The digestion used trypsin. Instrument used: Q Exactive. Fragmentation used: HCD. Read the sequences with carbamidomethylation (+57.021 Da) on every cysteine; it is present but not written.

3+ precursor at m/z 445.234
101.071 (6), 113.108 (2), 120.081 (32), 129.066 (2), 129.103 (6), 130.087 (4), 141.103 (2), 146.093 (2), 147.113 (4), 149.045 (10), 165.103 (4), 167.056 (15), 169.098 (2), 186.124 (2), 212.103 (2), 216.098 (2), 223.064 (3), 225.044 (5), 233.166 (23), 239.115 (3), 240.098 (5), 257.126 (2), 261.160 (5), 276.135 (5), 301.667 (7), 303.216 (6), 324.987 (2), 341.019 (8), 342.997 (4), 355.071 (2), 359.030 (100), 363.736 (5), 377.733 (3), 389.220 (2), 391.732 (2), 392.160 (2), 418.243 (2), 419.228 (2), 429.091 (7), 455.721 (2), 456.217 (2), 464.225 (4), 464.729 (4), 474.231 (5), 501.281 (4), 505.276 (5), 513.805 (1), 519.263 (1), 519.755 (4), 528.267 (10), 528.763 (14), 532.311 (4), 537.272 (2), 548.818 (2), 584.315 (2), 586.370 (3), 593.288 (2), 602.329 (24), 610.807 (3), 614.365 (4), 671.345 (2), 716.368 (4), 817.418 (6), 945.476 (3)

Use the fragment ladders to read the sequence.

From precursor m/z 445.234 and charge 3+, the neutral mass comes to 1332.680 Da.

y series from the C-terminal end, starting value H2O + H+ (19.018):
y1 147.113: +128.095 = K
y2 303.216: +156.103 = R
y3 418.243: +115.027 = D
y4 505.276: +87.033 = S
y5 602.329: +97.053 = P
y6 716.368: +114.039 = N
y7 817.418: +101.050 = T
y8 945.476: +128.058 = Q
Delta (MH+ - last y): 388.21 = residues not identified by this step

b series from the N-terminal end, starting value H+ (1.007):
b2 261.160: +260.153 = possibly F + L/I (order not shown)
b3 389.220: +128.060 = Q

Sequence with mass gaps: [260.153]QQTNPSDRK.

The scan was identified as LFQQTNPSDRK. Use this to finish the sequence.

LF weighs 260.152, for the gap of 260.153.
Peptide mass: 1332.679 Da (calculated).

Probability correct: 0.99
Peak assignments:
imm(Q)	101.071
imm(F)	120.081
y1-H2O	129.103
y1-NH3	130.087
y1	147.113
a2	233.166
b2	261.160
y5²⁺	301.667
y2	303.216
b3	389.220
y3	418.243
y8-NH3²⁺	464.729
y4	505.276
y9-H2O²⁺	528.267
y9-NH3²⁺	528.763
y9²⁺	537.272
y5-H2O	584.315
y5	602.329
y10²⁺	610.807
y6	716.368
y7	817.418
y8	945.476